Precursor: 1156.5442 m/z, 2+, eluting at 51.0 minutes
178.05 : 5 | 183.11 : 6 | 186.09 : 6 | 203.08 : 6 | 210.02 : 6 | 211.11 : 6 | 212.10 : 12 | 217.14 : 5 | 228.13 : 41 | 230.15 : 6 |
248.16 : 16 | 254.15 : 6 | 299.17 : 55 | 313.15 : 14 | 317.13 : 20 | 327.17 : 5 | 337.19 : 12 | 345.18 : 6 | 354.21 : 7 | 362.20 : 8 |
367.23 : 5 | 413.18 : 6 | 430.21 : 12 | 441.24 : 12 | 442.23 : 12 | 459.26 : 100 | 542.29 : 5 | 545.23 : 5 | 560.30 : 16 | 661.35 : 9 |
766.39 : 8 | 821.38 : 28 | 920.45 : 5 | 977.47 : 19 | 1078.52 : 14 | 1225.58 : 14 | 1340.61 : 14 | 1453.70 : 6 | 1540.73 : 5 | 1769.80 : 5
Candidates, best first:
1. INAMLDNSLDFTGVC(cam)TTPNTK | high, 99%
Modifications: carbamidomethylation on C15
Theoretical neutral mass: 2311.0824 Da
Intensity explained: 87%
Observed mass: 2311.074 Da
Order taken from the database: I1-N2, D6-N7, T20-K21
Fragment assignments:
m/z 248.16: y2
m/z 362.20: y3
m/z 459.26: y4
m/z 560.30: y5
m/z 661.35: y6
m/z 821.38: y7
m/z 920.45: y8
m/z 977.47: y9
m/z 1078.52: y10
m/z 1225.58: y11
m/z 1340.61: y12
m/z 1453.70: y13
m/z 1540.73: y14
m/z 1769.80: y16
m/z 228.13: b2
m/z 299.17: b3
m/z 430.21: b4
m/z 230.15: y2-18
m/z 345.18: y3-17
m/z 441.24: y4-18
m/z 442.23: y4-17
m/z 542.29: y5-18
m/z 211.11: b2-17
m/z 413.18: b4-17
m/z 186.09: int. NA
m/z 203.08: int. AM
m/z 212.10: int. PN
m/z 313.15: int. TPN
m/z 317.13: int. NAM

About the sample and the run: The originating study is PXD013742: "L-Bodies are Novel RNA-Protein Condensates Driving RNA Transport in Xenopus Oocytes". Sample species: Xenopus laevis. The sample: material: oocyte lysate, cross-linked, size-exclusion void-volume fractions; time: stage II oocyte. Digestion was done with trypsin. Instrument = Q Exactive.